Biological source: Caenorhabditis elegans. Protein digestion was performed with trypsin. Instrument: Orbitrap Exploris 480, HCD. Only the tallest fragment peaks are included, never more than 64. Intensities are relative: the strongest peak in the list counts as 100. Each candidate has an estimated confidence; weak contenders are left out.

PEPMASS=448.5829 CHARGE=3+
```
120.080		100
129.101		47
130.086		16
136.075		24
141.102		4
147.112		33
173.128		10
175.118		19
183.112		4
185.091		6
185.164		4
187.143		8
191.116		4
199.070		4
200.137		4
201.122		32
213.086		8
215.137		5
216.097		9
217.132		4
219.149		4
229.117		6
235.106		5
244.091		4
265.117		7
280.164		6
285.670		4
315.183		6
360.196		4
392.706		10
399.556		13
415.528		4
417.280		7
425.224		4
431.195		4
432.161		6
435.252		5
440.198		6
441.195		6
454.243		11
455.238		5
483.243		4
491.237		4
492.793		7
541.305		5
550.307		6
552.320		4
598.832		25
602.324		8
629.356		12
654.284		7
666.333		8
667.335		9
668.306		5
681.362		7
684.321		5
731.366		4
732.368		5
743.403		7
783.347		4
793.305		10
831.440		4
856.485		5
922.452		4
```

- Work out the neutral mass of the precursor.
  With 1.00728 as the proton mass, (m/z − 1.00728) × 3 = 1342.727 Da.

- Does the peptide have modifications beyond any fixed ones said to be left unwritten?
  Modifications to report: none.

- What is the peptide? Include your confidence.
  FPDKINPDAAKK (99%)

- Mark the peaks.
  immonium F (120.08), y1-H2O (129.10), y1 (147.11), y11²⁺ (598.83), y1-NH3 (130.09), y11³⁺ (399.56), y6 (629.36), y9²⁺ (492.79), y7 (743.40), y4 (417.28), y6²⁺ (315.18), y10²⁺ (550.31), y8 (856.49), y10-H2O²⁺ (541.31), a2 (217.13), b9-NH3²⁺ (491.24)